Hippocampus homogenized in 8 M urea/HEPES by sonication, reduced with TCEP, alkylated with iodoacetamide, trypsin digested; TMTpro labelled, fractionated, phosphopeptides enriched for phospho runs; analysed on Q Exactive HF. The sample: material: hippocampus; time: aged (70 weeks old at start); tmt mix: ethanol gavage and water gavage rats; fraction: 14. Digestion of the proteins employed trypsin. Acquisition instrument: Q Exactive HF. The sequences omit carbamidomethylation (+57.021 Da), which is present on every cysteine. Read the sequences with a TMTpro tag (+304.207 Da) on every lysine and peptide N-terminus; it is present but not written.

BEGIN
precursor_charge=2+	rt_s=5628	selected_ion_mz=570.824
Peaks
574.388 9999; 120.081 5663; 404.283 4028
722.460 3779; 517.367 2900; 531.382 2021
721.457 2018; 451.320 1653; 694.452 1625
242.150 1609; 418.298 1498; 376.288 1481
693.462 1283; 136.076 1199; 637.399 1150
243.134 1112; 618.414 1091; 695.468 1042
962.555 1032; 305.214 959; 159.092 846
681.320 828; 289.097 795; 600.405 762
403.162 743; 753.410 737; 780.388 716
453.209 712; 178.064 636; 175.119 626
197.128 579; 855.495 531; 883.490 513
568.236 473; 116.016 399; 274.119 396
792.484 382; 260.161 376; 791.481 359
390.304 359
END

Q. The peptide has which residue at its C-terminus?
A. Leucine or isoleucine, written L/I.

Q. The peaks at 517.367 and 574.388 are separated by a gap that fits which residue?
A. The difference is 57.021, which corresponds to glycine (G), residue mass 57.021.

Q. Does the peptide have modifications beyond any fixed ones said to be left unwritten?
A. No, none.

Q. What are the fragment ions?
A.
  260.16 y2 +QL
  404.28 b1 +V
  517.37 b2 +L
  574.39 b3 +G
  721.46 b4 +F
  242.15 y2-H2O
  243.13 y2-NH3
  403.16 y3-NH3
  376.29 a1
  693.46 a4
  289.10 CQ internal
  120.08 imm. F
  305.21 cleaved tag

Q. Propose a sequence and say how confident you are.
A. VLGFCQL
Est. probability: 0.95

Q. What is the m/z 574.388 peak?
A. m/z: 574.388 | Ion: b3 | Description: the first 3 residues (VLG), charge 1+

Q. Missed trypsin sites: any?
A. Count: 0.